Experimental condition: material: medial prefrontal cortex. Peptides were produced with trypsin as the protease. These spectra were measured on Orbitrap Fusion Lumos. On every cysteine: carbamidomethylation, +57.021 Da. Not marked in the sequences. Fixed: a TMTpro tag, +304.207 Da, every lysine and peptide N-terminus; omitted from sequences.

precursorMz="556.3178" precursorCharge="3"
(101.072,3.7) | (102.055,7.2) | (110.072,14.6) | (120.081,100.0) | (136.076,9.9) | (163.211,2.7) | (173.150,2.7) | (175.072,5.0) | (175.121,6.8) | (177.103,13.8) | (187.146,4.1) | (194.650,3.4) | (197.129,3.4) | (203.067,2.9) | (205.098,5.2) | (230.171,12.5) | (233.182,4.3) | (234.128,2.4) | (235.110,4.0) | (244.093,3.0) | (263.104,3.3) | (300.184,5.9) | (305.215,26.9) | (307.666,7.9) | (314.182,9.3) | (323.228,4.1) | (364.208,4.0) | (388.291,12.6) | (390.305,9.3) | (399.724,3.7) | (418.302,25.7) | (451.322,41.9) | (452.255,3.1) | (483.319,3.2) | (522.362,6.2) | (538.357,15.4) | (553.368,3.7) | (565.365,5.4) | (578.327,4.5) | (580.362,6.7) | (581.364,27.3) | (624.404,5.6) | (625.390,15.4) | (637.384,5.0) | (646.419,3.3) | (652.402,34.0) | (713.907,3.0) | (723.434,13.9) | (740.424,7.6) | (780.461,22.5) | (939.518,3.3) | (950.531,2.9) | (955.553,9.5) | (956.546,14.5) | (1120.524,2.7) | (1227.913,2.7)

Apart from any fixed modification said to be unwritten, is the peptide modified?
None.

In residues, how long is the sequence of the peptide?
Residues: 10.

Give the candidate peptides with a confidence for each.
IYAAGFDSSK (99%)

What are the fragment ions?
120.08 imm(F) | 451.32 y1 | 652.40 b3 | 581.36 b2 | 305.22 tag ion | 418.30 b1 | 780.46 b5 | 625.39 y3 | 538.36 y2 | 723.43 b4 | 177.10 internal GF-CO | 136.08 imm(Y) | 390.31 a1 | 740.42 y4 | 624.40 a3 | 205.10 internal GF | 175.07 internal SS | 235.11 internal YA | 553.37 a2 | 263.10 internal FD | 203.07 internal DS

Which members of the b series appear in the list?
b1, b2, b3, b4 and b5.

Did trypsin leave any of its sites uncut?
Zero missed sites.

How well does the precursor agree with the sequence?
m/z calculated: 556.3147. Resulting error: +5.5 ppm.